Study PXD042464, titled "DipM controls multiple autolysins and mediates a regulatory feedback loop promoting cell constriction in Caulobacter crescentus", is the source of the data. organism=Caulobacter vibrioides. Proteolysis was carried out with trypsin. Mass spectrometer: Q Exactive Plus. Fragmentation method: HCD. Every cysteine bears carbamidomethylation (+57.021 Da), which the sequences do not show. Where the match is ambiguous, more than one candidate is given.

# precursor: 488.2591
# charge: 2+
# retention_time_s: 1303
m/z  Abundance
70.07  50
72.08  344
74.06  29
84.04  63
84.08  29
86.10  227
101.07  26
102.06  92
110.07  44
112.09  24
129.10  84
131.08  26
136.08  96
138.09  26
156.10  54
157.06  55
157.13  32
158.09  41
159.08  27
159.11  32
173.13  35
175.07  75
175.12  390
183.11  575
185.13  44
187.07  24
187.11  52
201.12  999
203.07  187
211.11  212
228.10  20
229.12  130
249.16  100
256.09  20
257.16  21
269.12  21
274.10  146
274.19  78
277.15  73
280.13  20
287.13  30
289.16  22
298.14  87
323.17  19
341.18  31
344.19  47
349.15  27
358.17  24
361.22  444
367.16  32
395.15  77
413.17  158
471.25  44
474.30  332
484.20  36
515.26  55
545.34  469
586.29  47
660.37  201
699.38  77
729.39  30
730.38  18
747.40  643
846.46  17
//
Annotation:
- Imm-V, 72.08
- Imm-E-H2O, 84.04
- Imm-L/I, 86.10
- a1, 102.06
- Imm-R-NH3, 112.09
- int. AL-CO, 157.13
- y1-NH3, 158.09
- int. DA-CO, 159.08
- int. VS-CO, 159.11
- int. SD-CO, 175.07
- y1, 175.12
- int. AL, 185.13
- int. DA, 187.07
- int. VS, 187.11
- a2, 201.12
- int. SD, 203.07
- b2-H2O, 211.11
- b2, 229.12
- int. SDA-H2O, 256.09
- y2-NH3, 257.16
- int. SDA, 274.10
- y2, 274.19
- b3-H2O, 298.14
- y3-NH3, 344.19
- y3, 361.22
- b4-H2O, 413.17
- y4, 474.30
- b5-H2O, 484.20
- y5, 545.34
- y6, 660.37
- y7-H2O, 729.39
- y7-NH3, 730.38
- y7, 747.40
- y8, 846.46
ID: EVSDALSVR, probability 0.99
PTMs: none | Precursor mass error: +0.4 ppm | Matched intensity: 76% | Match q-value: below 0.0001 | Protein: Outer membrane efflux protein (CCNA_00849, A0A0H3C7Y7) | Neutral mass: 974.504 Da